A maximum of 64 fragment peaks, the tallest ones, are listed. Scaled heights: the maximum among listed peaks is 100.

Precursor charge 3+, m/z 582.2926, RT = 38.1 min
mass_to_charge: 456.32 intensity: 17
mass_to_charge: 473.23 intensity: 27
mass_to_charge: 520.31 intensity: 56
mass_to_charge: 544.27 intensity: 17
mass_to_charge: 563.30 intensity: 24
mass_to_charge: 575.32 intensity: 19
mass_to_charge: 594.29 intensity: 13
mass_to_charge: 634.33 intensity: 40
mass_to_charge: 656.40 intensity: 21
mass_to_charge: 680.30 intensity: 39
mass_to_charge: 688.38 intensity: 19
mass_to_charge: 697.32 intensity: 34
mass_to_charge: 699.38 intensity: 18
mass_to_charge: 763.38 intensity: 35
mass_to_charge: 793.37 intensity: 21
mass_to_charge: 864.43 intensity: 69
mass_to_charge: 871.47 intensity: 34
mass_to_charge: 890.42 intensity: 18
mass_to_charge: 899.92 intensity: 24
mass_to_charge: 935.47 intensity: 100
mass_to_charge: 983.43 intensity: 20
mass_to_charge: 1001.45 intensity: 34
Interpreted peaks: y4 563.30, y5 +A 634.33, y6 +E 763.38, y7 +T 864.43, y8 +A 935.47, b7 697.32, y8-CH4SO 871.47, b7-NH3 680.30, b8-NH3 793.37
Best hit: NAGPEDLIATEAM(+15.99)LQR (90%)
Elemental formula: C72H121N21O27S | Calculated monoisotopic mass: 1743.8461 Da | Mass error: +5.6 ppm | Precursor neutral mass: 1743.856 Da | Order not fixed by the main ion series: N1-L7, M13-R16

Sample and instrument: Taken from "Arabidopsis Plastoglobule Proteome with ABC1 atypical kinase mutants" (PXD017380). The sample material stems from Arabidopsis thaliana. The digesting enzyme was trypsin. The peptides were measured on Q Exactive.